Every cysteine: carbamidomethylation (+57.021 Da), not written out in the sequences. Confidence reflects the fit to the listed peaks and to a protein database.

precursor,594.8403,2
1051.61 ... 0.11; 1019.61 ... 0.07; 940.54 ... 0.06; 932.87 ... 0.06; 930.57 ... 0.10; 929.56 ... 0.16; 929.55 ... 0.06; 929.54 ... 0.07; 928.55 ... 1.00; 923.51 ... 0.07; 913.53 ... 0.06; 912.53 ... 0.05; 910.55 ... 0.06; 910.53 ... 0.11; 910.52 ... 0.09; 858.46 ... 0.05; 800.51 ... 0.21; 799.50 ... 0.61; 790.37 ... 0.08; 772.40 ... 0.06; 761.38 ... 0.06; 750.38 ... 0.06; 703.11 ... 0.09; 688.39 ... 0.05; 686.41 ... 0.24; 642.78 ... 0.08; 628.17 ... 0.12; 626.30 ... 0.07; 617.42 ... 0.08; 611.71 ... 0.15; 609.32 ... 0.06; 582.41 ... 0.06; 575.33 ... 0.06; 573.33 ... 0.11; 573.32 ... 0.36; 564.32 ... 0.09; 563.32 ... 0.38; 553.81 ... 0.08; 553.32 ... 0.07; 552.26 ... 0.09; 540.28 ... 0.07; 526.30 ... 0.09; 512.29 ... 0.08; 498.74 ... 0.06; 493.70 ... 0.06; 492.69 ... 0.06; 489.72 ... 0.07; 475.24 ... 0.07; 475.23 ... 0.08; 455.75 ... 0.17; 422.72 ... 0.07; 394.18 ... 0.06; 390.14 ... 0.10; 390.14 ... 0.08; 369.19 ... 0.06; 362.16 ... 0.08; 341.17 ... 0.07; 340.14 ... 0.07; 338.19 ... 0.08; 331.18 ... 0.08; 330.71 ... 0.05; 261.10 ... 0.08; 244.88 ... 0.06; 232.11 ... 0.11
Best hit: M[+15.9949]IELLK[+114.0429]VGR (prob. 0.99)
Formula: C51H93N15O15S | Monoisotopic mass: 1187.6696 Da | Error: -3.0 ppm | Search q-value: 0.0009 | Neutral mass: 1187.666 Da | Order not fixed by the main ion series: M1-I2, G8-R9
Peak assignments: y2 232.11; b2 261.10; y3 331.18; a3 362.16; b3 390.14; y7-18^2 455.75; a4 475.23; y8-18^2 512.29; y4 573.32; y5 686.41; y6 799.50; y6 M+1 800.51; b6 858.46; y7-18 910.53; y7 928.55; b7-17 940.54

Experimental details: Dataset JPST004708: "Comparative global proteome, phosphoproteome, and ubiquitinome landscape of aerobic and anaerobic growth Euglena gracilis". Species sampled: Euglena gracilis. Recorded for this sample: strain: NIES-48; material: cells; treatment: anaerobic (sealed, dark, no shaking, 2 days); medium: nitrogen-free modified Cramer-Myers medium pH 3.5; extract: K-epsilon-GG ubiquitin remnant peptide enrichment; method: timsTOF HT, 60 min gradient, DDA. Peptides were generated by digestion with trypsin. Expect fragment mass errors of up to 0.5 m/z.